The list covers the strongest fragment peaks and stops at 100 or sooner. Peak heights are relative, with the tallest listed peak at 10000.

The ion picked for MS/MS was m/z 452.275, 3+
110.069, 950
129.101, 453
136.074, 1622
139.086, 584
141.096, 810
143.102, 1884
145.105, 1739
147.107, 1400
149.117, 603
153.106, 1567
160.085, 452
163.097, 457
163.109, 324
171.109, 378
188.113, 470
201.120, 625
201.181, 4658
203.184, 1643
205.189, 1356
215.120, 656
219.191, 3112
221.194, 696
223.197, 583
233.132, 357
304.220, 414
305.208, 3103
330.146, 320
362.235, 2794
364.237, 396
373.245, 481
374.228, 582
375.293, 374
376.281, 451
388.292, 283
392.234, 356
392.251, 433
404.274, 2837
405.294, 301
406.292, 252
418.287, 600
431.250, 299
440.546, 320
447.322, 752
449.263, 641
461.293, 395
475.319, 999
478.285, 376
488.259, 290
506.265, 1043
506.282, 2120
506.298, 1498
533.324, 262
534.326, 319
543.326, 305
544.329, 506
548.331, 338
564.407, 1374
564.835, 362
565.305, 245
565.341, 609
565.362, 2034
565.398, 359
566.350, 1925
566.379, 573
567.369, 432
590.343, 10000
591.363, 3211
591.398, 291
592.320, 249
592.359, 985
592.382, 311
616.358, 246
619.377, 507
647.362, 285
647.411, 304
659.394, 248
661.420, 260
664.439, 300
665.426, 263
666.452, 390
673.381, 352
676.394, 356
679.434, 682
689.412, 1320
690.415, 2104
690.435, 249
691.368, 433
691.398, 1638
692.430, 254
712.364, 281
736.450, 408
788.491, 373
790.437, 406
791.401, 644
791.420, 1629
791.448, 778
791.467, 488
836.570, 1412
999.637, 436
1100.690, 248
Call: [iTRAQ8plex]-SGGLGDLK[iTRAQ8plex]
Match confidence: very likely, 90%
Competing matches: none
Molecular formula: C45[13C]14H103N15[15N]2O18 | Intensity explained: 10% | Cleavages seen: 6 of 7 | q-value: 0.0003 | Neutral mass: 1353.803 Da
Assigned peaks:
m/z 564.407: y(2)
m/z 679.434: y(3)
m/z 736.450: y(4)
m/z 392.251: b(1)
m/z 449.263: b(2)
m/z 506.282: b(3)
m/z 619.377: b(4)
m/z 676.394: b(5)
m/z 791.420: b(6)
m/z 661.420: y(3)-H2O
m/z 431.250: b(2)-H2O
m/z 478.285: a(3)

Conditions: The sample originates from Arachis hypogaea. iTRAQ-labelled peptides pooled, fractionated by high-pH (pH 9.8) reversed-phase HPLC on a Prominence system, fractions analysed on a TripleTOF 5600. The digesting enzyme was trypsin. The instrument in this experiment was TripleTOF 5600.